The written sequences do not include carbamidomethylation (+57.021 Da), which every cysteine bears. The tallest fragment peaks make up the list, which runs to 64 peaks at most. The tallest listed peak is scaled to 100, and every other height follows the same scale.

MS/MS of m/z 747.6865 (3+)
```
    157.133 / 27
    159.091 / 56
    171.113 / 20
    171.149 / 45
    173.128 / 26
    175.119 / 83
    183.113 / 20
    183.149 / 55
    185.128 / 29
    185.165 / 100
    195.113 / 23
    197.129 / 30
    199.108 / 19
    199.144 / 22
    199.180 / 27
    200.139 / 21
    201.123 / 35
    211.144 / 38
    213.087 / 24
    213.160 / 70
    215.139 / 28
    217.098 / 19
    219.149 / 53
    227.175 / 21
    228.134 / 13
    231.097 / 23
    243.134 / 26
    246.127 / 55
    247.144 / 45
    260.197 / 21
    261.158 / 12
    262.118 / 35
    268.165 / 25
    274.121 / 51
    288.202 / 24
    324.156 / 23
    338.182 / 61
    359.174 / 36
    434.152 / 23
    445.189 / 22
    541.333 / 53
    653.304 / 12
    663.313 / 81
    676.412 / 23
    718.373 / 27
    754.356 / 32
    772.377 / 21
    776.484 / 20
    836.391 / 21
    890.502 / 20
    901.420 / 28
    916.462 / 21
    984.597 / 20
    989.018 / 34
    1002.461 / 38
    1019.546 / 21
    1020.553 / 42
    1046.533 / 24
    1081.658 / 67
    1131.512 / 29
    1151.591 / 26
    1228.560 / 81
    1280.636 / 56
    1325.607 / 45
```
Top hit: VVCICLGNPPETFTWEYR (0.99)
Monoisotopic mass: 2240.0394 Da
Precursor error: -0.8 ppm
Intensity explained: 32%
Cleavages seen: 11 of 17
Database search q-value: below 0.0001
Organism: Homo sapiens
Precursor neutral mass: 2240.038 Da
Order not fixed by the main ion series: I4-N8, W15-E16
Assigned peaks:
| m/z | ion |
|---|---|
| 159.09 | Imm-W |
| 171.15 | a2 |
| 175.12 | y1 |
| 199.14 | b2 |
| 324.16 | int. PPE |
| 338.18 | y2 |
| 359.17 | b3 |
| 434.15 | int. CIC |
| 445.19 | int. CLGN |
| 653.30 | y4 |
| 663.31 | y10^2 |
| 754.36 | y5 |
| 901.42 | y6 |
| 1002.46 | y7 |
| 1131.51 | y8 |
| 1228.56 | y9 |
| 1325.61 | y10 |

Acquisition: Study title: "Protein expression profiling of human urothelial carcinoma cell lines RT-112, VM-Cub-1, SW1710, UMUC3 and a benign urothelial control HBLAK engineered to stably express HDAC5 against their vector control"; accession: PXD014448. The biological source of the sample is Homo sapiens. Recorded for this sample: strain: VM-CUB-1; material: cultured cells; genotype: HDAC5 overexpression (lentiviral); health: urothelial carcinoma; medium: DMEM GlutaMAX with 10% fetal calf serum. Digested with trypsin. The peptide ions were fragmented by HCD; the mass spectrometer was Q Exactive.